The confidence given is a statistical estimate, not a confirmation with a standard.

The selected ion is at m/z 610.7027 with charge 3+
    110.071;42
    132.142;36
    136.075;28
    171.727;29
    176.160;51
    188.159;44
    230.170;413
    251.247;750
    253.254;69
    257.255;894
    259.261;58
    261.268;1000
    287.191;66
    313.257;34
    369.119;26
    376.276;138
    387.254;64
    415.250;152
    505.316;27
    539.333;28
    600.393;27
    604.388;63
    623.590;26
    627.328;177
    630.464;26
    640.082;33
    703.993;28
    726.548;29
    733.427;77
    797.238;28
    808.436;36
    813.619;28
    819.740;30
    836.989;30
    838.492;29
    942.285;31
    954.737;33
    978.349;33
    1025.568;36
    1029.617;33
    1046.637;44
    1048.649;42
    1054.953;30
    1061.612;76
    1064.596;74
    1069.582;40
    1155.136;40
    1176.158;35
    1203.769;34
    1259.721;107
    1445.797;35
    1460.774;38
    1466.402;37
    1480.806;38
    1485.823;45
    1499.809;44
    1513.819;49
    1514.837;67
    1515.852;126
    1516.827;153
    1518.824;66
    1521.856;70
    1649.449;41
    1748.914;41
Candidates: {"[TMT6plex]-GQPDLK[TMT6plex]EVEK[TMT6plex]": "90%"}
Mods: a TMT 6/10/11-plex tag on the N-terminus, a TMT 6/10/11-plex tag on K6 and a TMT 6/10/11-plex tag on K10; Monoisotopic mass: 1829.0867 Da; Precursor error: -0.2 ppm; Explained intensity: 20%; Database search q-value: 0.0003
Ion assignments:
    110.071;42 "none"
    132.142;36 "none"
    136.075;28 "none"
    171.727;29 "none"
    176.160;51 "none"
    188.159;44 "none"
    230.170;413 "tag ion"
    251.247;750 "none"
    253.254;69 "none"
    257.255;894 "none"
    259.261;58 "none"
    261.268;1000 "none"
    287.191;66 "b(1)+"
    313.257;34 "none"
    369.119;26 "none"
    376.276;138 "y(1)+"
    387.254;64 "a(2)+"
    415.250;152 "b(2)+"
    505.316;27 "y(2)+"
    539.333;28 "none"
    600.393;27 "none"
    604.388;63 "y(3)+"
    623.590;26 "none"
    627.328;177 "b(4)+"
    630.464;26 "none"
    640.082;33 "none"
    703.993;28 "none"
    726.548;29 "none"
    733.427;77 "y(4)+"
    797.238;28 "none"
    808.436;36 "none"
    813.619;28 "none"
    819.740;30 "none"
    836.989;30 "none"
    838.492;29 "none"
    942.285;31 "none"
    954.737;33 "none"
    978.349;33 "none"
    1025.568;36 "none"
    1029.617;33 "none"
    1046.637;44 "none"
    1048.649;42 "none"
    1054.953;30 "none"
    1061.612;76 "none"
    1064.596;74 "none"
    1069.582;40 "none"
    1155.136;40 "none"
    1176.158;35 "none"
    1203.769;34 "y(6)+"
    1259.721;107 "none"
    1445.797;35 "none"
    1460.774;38 "none"
    1466.402;37 "none"
    1480.806;38 "none"
    1485.823;45 "none"
    1499.809;44 "none"
    1513.819;49 "none"
    1514.837;67 "none"
    1515.852;126 "none"
    1516.827;153 "none"
    1518.824;66 "none"
    1521.856;70 "none"
    1649.449;41 "none"
    1748.914;41 "none"

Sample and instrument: The origin of the sample is Mytilus galloprovincialis. Experimental condition: run type: fraction series; material: gills; mixed conditions: control, solvent control (acetone) and TDCPP 10 µg/L at 7 and 28 days; extract: high pH reversed-phase peptide fraction; fraction: fraction 4. Digestion was done with trypsin. Instrument | LTQ Orbitrap Elite.